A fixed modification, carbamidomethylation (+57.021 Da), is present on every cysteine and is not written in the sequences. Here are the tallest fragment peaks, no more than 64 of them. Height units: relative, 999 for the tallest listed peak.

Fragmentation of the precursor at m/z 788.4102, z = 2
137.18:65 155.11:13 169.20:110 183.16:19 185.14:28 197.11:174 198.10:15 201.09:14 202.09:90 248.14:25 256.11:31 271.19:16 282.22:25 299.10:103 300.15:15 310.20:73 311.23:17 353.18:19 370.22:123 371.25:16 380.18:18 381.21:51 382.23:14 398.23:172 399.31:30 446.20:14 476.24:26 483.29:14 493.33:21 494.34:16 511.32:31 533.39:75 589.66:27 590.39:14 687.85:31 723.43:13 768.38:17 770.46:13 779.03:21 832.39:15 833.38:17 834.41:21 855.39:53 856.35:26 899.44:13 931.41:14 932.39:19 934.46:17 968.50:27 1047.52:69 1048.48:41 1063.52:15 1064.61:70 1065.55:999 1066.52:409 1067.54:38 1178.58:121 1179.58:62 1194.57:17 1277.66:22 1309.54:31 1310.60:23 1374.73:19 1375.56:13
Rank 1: SNPVIPISSSNHSAR(+10)
Conf.: 99%
Alternative assignments: none in contention
PTMs: a heavy SILAC label on R15 | Source protein: CCR4-NOT transcription complex subunit 4 (CNOT4, O95628) | Protein positions: 309-323 | Neutral mass: 1574.806 Da
What each peak is: 1065.55: y10; 1066.52: y10+i; 398.23: b4; 370.22: a4; 1178.58: y11; 299.10: b3; 202.09: b2; 533.39: y10^2; 1047.52: y10-H2O; 1179.58: y11+i; 855.39: y8; 381.21: b4-NH3; 511.32: b5; 256.11: y2; 399.31: b4+i; 968.50: y9; 856.35: y8+i; 282.22: b3-NH3; 1277.66: y12; 493.33: b5-H2O; 382.23: b4-NH3+i

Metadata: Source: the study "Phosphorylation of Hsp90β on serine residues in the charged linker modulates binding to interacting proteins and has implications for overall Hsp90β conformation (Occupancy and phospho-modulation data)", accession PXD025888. Species of origin: Homo sapiens. The experiment used Orbitrap Fusion as its mass spectrometer. Fragment masses are of low resolution, good to about 0.5 m/z.